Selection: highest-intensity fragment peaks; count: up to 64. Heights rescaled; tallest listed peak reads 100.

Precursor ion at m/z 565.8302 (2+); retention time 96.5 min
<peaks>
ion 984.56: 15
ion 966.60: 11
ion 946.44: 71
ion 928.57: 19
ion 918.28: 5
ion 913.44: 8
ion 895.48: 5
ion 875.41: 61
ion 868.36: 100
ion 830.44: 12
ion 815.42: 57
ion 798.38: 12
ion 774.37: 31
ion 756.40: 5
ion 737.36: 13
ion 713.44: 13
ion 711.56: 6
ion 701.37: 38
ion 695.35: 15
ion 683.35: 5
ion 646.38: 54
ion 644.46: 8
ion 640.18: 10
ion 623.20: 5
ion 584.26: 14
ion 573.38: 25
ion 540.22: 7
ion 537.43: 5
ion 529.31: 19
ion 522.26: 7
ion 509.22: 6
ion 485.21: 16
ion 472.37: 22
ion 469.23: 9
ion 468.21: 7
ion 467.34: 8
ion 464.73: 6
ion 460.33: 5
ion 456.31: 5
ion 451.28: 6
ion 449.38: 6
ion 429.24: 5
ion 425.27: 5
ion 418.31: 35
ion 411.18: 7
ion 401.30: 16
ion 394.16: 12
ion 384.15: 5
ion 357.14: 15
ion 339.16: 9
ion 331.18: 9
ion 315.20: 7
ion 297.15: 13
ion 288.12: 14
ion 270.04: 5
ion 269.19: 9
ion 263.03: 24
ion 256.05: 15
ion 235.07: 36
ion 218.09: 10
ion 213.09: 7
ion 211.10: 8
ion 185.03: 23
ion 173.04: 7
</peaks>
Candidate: ALATQVESLAK (99%)
Modifications: none | Calculated monoisotopic mass: 1129.6343 Da | Precursor error: +10.2 ppm | Cleavages seen: 9 of 10 | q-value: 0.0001 | Organism: Leishmania donovani | Order taken from the database: A1-L2
Assigned peaks:
218.09,y2
331.18,y3
418.31,y4
646.38,y6
774.37,y7
875.41,y8
946.44,y9
185.03,b2
256.05,b3
357.14,b4
485.21,b5
584.26,b6
713.44,b7
913.44,b9
984.56,b10
756.40,y7-18
464.73,y9-18^2
339.16,b4-18
467.34,b5-18
695.35,b7-18
895.48,b9-18

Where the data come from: The sample was sourced from Leishmania donovani. Mid-log promastigotes lysed in SDS/urea buffer; S-Trap trypsin digestion or short-run SDS-PAGE in-gel digestion with trypsin or chymotrypsin; C18 desalting; nanoLC (180 min gradient, C18) on LTQ-Orbitrap Velos Pro, top-20 DDA with dynamic exclusion. Recorded for this sample: strain: HU3; material: promastigote cells; time: mid-logarithmic growth phase; medium: RPMI with 10% fetal bovine serum and hemin. Peptides were produced with trypsin as the protease. The experiment used LTQ Orbitrap Velos as its mass spectrometer. Expect fragment mass errors of up to 0.5 m/z.